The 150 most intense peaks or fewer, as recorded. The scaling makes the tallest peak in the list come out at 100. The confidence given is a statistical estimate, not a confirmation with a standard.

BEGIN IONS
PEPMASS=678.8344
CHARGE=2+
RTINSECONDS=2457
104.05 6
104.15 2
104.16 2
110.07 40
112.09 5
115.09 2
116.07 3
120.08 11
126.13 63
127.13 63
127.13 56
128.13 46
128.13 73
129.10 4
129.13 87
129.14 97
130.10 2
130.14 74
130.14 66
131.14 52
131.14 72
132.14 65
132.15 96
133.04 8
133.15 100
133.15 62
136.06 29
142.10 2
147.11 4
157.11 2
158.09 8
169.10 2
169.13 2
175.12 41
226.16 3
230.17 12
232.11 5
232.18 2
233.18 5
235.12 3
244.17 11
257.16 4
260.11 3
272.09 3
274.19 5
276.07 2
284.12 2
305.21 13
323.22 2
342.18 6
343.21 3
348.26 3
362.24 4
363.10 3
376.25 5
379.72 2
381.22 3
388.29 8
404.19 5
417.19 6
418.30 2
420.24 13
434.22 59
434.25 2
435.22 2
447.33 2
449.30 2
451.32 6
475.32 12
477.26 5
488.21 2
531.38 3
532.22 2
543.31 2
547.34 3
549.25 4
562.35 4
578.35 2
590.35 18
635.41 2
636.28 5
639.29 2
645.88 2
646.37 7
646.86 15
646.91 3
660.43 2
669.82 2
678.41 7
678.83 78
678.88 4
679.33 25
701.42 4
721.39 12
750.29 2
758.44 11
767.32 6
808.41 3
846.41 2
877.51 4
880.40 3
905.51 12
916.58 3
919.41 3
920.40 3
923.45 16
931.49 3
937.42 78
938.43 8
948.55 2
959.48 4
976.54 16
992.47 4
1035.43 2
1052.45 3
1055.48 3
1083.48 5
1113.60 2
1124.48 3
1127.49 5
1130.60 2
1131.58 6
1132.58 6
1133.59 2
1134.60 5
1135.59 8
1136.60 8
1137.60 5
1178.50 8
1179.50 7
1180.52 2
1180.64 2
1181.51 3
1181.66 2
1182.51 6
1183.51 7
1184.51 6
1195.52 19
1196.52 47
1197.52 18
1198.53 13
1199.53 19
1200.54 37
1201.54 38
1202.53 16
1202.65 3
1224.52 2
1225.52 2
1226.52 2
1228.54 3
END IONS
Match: [TMTpro]-DGLMSDC[Carbamidomethyl]VR
Posterior probability: 99%
Molecular formula: C48[13C]7H94N14[15N]2O19S2
Calculated monoisotopic mass: 1355.6498 Da
Intensity explained: 69%
Source protein: Torsin-3A (TOR3A, Q9H497)
Organism: Homo sapiens
Neutral mass: 1355.654 Da
Order not fixed by the main ion series: none
Labelled peaks: 104.05 imm M; 112.09 imm R-NH3; 126.13 tag reporter; 127.13 tag reporter; 127.13 tag reporter; 128.13 tag reporter; 128.13 tag reporter; 129.13 tag reporter; 129.14 tag reporter; 130.14 tag reporter; 130.14 tag reporter; 131.14 tag reporter; 131.14 tag reporter; 132.14 tag reporter; 132.15 tag reporter; 133.04 imm C(cam); 133.15 tag reporter; 133.15 tag reporter; 157.11 y1-H2O; 158.09 y1-NH3; 175.12 y1; 257.16 y2-NH3; 274.19 y2; 305.21 intact tag; 363.10 int SDC[Carbamidomethyl]; 417.19 y3-NH3; 420.24 b1; 434.22 y3; 435.22 y3 13C; 477.26 b2; 532.22 y4-NH3; 549.25 y4; 562.35 a3; 590.35 b3; 636.28 y5; 669.82 prec-H2O(2+); 678.83 prec(2+); 721.39 b4; 750.29 y6-NH3; 767.32 y6; 808.41 b5; 880.40 y7; 919.41 y8-H2O; 920.40 y8-NH3; 923.45 b6; 937.42 y8; 938.43 y8 13C; 1055.48 a7; 1083.48 b7

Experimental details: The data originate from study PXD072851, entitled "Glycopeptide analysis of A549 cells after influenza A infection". Experimental condition: organism: Homo sapiens; influenza A virus; strain: A549; material: cells; fraction: F14. The digesting enzyme was trypsin. The experiment used HCD for fragmentation.